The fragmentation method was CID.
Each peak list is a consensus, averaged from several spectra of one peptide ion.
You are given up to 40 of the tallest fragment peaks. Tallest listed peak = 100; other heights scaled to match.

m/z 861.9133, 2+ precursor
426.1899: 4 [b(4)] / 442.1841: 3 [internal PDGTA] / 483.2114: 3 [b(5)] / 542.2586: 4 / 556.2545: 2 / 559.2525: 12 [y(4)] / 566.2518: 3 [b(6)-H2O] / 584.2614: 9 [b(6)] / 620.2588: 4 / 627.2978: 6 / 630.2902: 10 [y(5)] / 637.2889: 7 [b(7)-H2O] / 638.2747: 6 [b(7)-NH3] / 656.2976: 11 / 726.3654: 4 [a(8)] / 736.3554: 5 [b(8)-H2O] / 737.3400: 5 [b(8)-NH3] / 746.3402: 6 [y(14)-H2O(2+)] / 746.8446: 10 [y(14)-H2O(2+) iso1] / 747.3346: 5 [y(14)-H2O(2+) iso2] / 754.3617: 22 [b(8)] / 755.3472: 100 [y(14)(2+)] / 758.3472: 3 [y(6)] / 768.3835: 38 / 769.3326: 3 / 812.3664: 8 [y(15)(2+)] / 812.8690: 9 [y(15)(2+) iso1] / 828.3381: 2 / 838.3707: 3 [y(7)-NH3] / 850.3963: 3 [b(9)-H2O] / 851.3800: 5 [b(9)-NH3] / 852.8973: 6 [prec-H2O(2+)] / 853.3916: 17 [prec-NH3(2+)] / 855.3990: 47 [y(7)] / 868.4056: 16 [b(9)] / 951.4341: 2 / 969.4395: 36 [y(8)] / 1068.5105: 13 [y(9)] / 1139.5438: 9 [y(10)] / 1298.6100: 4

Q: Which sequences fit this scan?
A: VNPDGTAVNPQAFQQH (prob. 99%)